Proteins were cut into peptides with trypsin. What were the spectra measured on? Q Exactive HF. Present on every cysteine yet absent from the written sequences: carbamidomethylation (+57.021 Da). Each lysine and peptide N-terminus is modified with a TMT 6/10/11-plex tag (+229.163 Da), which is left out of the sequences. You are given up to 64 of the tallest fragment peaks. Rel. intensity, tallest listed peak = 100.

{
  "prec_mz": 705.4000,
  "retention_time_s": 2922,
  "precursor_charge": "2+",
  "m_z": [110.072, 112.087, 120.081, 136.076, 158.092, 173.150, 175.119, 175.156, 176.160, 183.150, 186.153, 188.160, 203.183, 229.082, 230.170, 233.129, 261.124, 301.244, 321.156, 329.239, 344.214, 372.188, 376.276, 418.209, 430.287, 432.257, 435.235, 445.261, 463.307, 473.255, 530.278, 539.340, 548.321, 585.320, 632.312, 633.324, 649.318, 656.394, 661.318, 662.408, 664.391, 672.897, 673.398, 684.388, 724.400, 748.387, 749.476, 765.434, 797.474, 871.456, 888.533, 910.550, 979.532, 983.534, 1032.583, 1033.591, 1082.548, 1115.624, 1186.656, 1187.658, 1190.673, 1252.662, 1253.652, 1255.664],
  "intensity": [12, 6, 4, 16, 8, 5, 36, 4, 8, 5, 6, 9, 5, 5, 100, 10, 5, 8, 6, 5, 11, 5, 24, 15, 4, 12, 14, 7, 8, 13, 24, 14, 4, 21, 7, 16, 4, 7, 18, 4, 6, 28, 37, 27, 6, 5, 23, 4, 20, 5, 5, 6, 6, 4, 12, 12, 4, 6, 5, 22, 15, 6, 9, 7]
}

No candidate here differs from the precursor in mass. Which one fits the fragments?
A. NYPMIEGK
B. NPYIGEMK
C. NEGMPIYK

C, namely NEGMPIYK. Ion types: b and y; matched: 2 for A, 2 for B and 8 for C.

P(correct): 99%
Explained peaks: 136.076 [imm. Y], 230.170 [whole tag], 344.214 [b_1], 376.276 [y_1], 445.261 [a_2], 473.255 [b_2], 530.278 [b_3], 539.340 [y_2], 633.324 [a_4], 661.318 [b_4], 749.476 [y_4], 871.456 [b_6]